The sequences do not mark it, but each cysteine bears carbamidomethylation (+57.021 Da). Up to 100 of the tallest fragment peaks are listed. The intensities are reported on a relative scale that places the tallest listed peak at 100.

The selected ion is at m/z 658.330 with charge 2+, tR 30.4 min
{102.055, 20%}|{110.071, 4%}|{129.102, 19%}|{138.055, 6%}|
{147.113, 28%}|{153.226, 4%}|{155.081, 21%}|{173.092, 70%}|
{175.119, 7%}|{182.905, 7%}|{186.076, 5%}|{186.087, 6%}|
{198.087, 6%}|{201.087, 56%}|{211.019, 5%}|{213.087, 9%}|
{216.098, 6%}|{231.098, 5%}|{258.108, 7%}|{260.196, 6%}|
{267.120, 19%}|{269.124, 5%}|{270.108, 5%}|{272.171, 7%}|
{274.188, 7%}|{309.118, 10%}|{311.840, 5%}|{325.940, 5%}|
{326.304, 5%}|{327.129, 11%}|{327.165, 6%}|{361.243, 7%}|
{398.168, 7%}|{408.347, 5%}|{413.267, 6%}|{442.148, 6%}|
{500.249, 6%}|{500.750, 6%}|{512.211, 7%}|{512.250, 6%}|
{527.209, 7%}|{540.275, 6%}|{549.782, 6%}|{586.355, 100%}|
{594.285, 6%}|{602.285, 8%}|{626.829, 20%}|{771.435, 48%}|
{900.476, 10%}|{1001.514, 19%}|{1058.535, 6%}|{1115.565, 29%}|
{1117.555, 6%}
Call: AEGGTEGQPQTIK
Confidence: near certain, 99%
Molecular formula: C54H90N16O22
Theoretical neutral mass: 1314.6416 Da
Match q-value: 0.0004
Order not shown by the fragments: A1-E2, G4-T5, G7-Q8, P9-Q10
Fragment ions: 102.055: immonium E | 129.102: y1-H2O | 147.113: y1 | 173.092: a2 | 186.087: internal-GQ | 198.087: internal-GGT-H2O | 201.087: b2 | 213.087: internal-TE-H2O | 216.098: internal-GGT | 231.098: internal-TE | 258.108: b3 | 260.196: y2 | 327.165: internal-PQT | 361.243: y3 | 398.168: b5-H2O | 527.209: b6-H2O | 586.355: y5 | 771.435: y7 | 900.476: y8 | 1115.565: y11

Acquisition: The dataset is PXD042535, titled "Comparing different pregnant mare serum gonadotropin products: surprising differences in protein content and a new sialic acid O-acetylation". The biological source of the sample is Equus caballus. 50 µg of each product digested by modified FASP (3K MWCO filter, DTT reduction, iodoacetamide alkylation) with trypsin or GluC for 16 h, C18 ZipTip desalting; LC-MS/MS on Q Exactive. Sample conditions: material: pregnant mare serum gonadotropin product; product: company D. Digestion was done with trypsin. Run on Q Exactive.